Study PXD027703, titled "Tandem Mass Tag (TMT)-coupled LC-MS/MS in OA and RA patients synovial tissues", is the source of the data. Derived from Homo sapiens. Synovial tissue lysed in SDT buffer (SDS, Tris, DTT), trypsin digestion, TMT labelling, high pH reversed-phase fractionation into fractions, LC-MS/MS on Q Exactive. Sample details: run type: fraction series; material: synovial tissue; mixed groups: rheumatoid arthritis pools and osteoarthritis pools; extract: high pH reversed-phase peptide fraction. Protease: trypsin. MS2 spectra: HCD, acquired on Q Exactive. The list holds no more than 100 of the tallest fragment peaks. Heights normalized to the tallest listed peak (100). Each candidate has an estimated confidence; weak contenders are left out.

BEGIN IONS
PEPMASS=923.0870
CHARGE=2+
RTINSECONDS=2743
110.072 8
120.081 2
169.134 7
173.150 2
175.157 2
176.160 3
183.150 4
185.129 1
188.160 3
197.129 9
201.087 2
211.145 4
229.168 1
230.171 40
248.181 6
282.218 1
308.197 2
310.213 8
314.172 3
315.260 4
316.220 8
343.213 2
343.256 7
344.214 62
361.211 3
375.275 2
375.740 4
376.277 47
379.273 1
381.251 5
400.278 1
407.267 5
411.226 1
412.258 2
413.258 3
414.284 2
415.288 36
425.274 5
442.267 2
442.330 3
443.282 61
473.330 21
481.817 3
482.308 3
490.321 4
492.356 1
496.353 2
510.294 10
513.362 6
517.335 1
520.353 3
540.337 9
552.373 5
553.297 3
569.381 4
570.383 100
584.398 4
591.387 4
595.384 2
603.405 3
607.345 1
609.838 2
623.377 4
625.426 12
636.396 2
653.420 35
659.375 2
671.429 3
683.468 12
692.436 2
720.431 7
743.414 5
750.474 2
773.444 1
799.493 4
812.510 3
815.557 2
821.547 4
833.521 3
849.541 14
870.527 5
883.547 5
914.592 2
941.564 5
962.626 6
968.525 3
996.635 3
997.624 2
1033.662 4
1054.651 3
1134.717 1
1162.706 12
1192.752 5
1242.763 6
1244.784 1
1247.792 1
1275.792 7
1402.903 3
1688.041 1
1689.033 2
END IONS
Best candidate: (tmt)-NVPLPVIAELPPK(tmt)
Match confidence: 99%
Monoisotopic mass: 1844.1541 Da
Precursor mass error: +2.9 ppm
Bonds covered: 12 of 12
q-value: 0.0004
Measured neutral mass: 1844.159 Da
Identified fragments: {"169.13": "int VP-CO", "183.15": "int PL-CO", "185.13": "int IA", "197.13": "int VP", "201.09": "int AE", "211.15": "int PL", "230.17": "tag ion", "308.20": "int PLP", "310.21": "int VPL", "314.17": "int IAE", "316.22": "a1", "344.21": "b1", "376.28": "y1", "381.25": "int PVIA", "407.27": "int VPLP", "411.23": "int AELP", "415.29": "a2", "425.27": "b2-H2O", "443.28": "b2", "473.33": "y2", "510.29": "int PVIAE", "520.35": "int PLPVI", "540.34": "b3", "552.37": "y3-H2O", "570.38": "y3", "591.39": "int PLPVIA", "623.38": "int PVIAEL", "625.43": "a4", "636.40": "b4-NH3", "653.42": "b4", "683.47": "y4", "750.47": "b5", "812.51": "y5", "821.55": "a6", "849.54": "b6", "883.55": "y6", "962.63": "b7", "996.64": "y7", "1033.66": "b8", "1134.72": "a9", "1162.71": "b9", "1192.75": "y9", "1247.79": "a10", "1275.79": "b10", "1402.90": "y11"}